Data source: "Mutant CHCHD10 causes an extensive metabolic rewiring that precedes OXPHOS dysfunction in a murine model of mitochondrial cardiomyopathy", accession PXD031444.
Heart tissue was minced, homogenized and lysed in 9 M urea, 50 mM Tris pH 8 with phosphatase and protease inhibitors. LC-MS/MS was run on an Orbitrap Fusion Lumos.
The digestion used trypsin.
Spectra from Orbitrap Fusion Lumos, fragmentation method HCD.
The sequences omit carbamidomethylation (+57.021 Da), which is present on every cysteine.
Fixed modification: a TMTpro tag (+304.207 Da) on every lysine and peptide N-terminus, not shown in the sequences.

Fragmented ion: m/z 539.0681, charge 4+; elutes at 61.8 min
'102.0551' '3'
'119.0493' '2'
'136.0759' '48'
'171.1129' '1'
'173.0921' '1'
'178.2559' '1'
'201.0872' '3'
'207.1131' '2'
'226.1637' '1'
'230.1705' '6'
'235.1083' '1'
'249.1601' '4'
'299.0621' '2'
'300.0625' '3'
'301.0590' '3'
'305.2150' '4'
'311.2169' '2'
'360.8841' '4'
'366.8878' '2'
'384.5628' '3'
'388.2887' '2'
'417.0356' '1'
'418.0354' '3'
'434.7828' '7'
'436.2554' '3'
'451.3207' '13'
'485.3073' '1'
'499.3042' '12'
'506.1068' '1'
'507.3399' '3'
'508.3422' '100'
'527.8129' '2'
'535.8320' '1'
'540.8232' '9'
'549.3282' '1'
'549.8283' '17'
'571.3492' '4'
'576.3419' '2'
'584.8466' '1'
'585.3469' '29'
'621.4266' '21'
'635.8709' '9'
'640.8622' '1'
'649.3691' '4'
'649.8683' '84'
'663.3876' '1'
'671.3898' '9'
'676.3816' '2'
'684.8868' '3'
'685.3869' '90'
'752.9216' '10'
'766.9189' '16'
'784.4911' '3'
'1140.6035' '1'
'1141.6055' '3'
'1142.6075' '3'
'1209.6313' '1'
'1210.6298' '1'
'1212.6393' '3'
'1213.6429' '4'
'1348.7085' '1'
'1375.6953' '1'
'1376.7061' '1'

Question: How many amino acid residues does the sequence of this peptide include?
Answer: Number of residues: 11.

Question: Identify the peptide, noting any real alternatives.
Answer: MKETAEAYLGK (confidence 0.99)

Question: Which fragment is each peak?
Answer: 102.0551 = Imm-E, 136.0759 = Imm-Y, 171.1129 = internal LG, 173.0921 = internal TA, 201.0872 = internal AE, 207.1131 = internal AY-CO, 226.1637 = y1++, 235.1083 = internal AY, 305.2150 = cleaved tag, 311.2169 = y3++, 434.7828 = b2++, 436.2554 = b1+, 451.3207 = y1+, 499.3042 = b3++, 508.3422 = y2+, 540.8232 = b4-H2O++, 549.8283 = b4++, 576.3419 = b5-H2O++, 585.3469 = b5++, 621.4266 = y3+, 640.8622 = b6-H2O++, 649.8683 = b6++, 676.3816 = b7-H2O++, 685.3869 = b7++, 766.9189 = b8++, 784.4911 = y4+